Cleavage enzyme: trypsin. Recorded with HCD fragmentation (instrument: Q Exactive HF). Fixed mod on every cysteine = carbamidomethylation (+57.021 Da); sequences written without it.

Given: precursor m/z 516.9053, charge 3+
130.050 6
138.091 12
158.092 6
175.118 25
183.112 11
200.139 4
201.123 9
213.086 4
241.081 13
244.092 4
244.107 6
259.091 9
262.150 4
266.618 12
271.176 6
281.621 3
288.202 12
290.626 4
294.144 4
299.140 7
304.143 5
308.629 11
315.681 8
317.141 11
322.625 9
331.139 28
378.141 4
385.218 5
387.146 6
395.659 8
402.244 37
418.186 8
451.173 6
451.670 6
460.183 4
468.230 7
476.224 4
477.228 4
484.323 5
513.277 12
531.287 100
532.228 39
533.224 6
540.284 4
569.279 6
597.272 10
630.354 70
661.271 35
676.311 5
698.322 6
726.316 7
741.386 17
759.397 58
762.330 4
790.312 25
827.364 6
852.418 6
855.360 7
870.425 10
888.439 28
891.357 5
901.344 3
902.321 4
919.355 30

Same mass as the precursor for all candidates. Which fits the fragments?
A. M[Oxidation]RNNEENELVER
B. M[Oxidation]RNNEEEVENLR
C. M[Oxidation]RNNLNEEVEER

B
Matched fragment ions of the b and y series: 11 for A, 18 for B and 5 for C.

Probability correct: 99%
Fragment matches:
y1-17	158.092
y1	175.118
int EE-18	241.081
int NE	244.092
int EE	259.091
b4(2+)	266.618
y2-17	271.176
y2	288.202
b2	304.143
y5(2+)	315.681
b5-17(2+)	322.625
b5(2+)	331.139
y3-17	385.218
b6-17(2+)	387.146
b6(2+)	395.659
y3	402.244
b3	418.186
b7-18(2+)	451.173
b7-17(2+)	451.670
b7(2+)	460.183
b4-64	468.230
y4-18	513.277
y4	531.287
b4	532.228
b5-64	597.272
y5	630.354
b5	661.271
b6-64	726.316
y6-18	741.386
y6	759.397
b6	790.312
b7-64	855.360
y7-18	870.425
y7	888.439
a7	891.357
b7-18	901.344
b7-17	902.321
b7	919.355